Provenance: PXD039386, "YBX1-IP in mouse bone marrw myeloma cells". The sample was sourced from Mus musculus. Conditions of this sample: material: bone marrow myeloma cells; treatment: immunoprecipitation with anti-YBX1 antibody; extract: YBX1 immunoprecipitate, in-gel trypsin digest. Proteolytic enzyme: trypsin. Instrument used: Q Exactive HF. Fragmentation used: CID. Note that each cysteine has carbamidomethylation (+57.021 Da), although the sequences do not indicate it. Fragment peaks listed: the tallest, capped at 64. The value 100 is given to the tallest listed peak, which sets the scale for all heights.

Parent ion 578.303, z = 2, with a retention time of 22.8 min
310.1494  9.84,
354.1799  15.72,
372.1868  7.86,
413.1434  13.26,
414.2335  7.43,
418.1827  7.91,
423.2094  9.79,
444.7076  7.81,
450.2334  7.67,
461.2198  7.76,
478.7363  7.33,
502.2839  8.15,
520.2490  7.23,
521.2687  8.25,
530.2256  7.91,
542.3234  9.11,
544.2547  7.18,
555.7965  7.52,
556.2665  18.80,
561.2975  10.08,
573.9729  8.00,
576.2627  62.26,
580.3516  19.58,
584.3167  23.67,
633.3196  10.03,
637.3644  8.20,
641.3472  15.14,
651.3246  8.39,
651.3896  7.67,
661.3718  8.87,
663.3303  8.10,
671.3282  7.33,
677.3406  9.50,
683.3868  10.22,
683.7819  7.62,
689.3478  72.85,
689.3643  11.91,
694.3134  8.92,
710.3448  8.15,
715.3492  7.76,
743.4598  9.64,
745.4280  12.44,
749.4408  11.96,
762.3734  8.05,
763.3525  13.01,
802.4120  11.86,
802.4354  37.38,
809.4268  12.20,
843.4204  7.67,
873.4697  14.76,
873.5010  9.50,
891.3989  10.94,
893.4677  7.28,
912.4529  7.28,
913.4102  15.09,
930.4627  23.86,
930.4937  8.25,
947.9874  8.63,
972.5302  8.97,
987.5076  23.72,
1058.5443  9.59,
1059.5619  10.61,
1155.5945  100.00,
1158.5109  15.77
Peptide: PANALLGEENK, very strong
Modifications: none | Theoretical neutral mass: 1154.5932 Da | Intensity explained: 32% | Measured neutral mass: 1154.591 Da | Specificity: one end was not made by the enzyme
Peak identities: 354.1799 b4; 372.1868 y3-H2O; 450.2334 b5-NH3; 521.2687 y10-NH3^2; 576.2627 y5; 580.3516 b6; 637.3644 b7; 671.3282 y6-H2O; 689.3478 y6; 802.4354 y7; 873.4697 y8; 987.5076 y9; 1058.5443 y10